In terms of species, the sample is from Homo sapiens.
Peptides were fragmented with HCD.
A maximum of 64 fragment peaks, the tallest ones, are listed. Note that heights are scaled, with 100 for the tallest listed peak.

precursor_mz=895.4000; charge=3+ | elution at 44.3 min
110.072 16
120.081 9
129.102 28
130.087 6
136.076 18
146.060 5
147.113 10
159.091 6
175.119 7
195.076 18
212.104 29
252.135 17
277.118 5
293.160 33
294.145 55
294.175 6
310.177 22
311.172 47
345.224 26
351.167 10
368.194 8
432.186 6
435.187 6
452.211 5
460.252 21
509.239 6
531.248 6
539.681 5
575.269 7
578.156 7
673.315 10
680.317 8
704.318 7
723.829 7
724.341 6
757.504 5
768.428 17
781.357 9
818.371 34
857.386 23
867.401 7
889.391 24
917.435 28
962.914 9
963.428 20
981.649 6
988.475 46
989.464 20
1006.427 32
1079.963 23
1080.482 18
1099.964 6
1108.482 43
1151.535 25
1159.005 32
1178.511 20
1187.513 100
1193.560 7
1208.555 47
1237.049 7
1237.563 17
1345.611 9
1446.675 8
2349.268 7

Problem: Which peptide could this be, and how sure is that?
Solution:
  NPVGTGFSFTDDTHGYAVNEDDVAR 99%

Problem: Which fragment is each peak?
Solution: y1 175.119; y3 345.224; y4 460.252; y5 575.269; y6 704.318; y7 818.371; y8 917.435; y9 988.475; y10 1151.535; y11 1208.555; y12 1345.611; y12++ 673.315; y13 1446.675; y13++ 723.829; y14++ 781.357; y16++ 889.391; y17++ 962.914; y18++ 1006.427; y19++ 1079.963; y20++ 1108.482; y21++ 1159.005; y22++ 1187.513; y23++ 1237.049; y24+++ 857.386; b2 212.104; b3 311.172; b4 368.194; y20-NH3++ 1099.964; y22-H2O++ 1178.511; b2-NH3 195.076; b3-H2O 293.160; b3-NH3 294.145; b4-NH3 351.167; b5-NH3 452.211; b6-NH3 509.239; immonium H 110.072; immonium F 120.081; immonium Y 136.076